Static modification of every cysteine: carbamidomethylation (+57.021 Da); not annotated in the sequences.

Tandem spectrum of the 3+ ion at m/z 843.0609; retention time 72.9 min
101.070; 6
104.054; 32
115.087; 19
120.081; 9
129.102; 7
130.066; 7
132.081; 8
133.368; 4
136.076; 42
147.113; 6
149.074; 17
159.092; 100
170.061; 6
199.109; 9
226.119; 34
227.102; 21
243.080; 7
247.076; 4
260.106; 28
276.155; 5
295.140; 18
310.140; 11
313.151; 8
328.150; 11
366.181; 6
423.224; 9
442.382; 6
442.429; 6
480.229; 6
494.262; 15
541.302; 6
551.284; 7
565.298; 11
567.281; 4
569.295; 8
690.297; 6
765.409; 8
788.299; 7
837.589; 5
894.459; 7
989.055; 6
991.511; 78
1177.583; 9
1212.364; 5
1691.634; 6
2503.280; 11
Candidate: MQMDLANPQSAYWPETVAAFEK (99%)
Modifications: none | Formula: C113H167N27O35S2 | Calculated mass: 2526.1559 Da | Error: +2.0 ppm | Intensity explained: 79% | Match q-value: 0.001 | Source protein: Multiple sugar transport system substrate-binding protein (HMPREF9195_01391, A0AA87NRL8) | Position in protein: 41-62
Assignments: 101.070 (imm(Q)), 104.054 (imm(M)), 120.081 (imm(F)), 129.102 (y1-H2O), 130.066 (y2-NH3++), 136.076 (imm(Y)), 147.113 (y1), 159.092 (imm(W)), 199.109 (internal-PE-CO), 226.119 (internal-PQ), 227.102 (internal-PE), 243.080 (b2-NH3), 247.076 (internal-MD), 260.106 (b2), 276.155 (y2), 295.140 (internal-PQS-H2O), 310.140 (internal-PET-H2O), 313.151 (internal-PQS), 328.150 (internal-PET), 423.224 (y3), 494.262 (y4), 565.298 (y5), 569.295 (internal-PETVAA), 690.297 (b6), 765.409 (y7), 894.459 (y8), 991.511 (y9), 1177.583 (y10)

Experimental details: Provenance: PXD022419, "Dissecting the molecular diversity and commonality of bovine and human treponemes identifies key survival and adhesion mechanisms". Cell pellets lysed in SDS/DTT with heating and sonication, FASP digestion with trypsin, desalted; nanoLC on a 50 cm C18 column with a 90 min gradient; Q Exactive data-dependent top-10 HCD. Sample conditions: material: cell pellet. Digestion enzyme: trypsin. Instrument of acquisition: Q Exactive.